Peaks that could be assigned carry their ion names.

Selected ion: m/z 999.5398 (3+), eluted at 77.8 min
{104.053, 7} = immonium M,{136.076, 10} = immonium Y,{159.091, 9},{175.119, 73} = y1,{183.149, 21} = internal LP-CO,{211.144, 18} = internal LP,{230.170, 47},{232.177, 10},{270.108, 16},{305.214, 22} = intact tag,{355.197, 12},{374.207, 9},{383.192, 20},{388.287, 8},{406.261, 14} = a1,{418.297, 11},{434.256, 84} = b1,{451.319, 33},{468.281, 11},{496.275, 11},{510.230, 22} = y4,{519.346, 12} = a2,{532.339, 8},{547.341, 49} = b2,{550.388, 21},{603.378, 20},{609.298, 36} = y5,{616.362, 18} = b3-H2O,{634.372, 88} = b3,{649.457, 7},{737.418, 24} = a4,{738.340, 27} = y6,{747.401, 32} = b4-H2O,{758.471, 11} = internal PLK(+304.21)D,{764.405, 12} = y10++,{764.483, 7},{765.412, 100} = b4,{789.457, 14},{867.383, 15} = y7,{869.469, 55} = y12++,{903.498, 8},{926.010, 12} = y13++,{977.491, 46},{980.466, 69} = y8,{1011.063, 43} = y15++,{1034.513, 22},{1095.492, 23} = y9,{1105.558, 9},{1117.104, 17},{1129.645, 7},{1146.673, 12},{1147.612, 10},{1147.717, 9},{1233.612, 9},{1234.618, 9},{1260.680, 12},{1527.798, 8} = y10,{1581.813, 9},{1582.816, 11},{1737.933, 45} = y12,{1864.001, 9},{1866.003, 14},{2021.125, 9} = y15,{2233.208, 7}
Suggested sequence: (+304.21)-EISMPNGLLPLK(+304.21)DIEEVGYDR, very likely
PTMs: a TMTpro tag on the N-terminus and a TMTpro tag on K12; Formula: C121[13C]14H220N28[15N]4O41S; Monoisotopic mass: 2995.6186 Da; Bonds covered: 15 of 20; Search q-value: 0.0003; Stretches of unproven order: P5-N6, G7-L8, P10-L11, G18-D20

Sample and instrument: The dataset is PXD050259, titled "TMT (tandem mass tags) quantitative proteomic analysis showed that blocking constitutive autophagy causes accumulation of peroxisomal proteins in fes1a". The sample material stems from Arabidopsis thaliana. Sample details: material: seedlings; medium: MS solid medium. The protease here was trypsin. Which instrument and fragmentation? Q Exactive HF and HCD.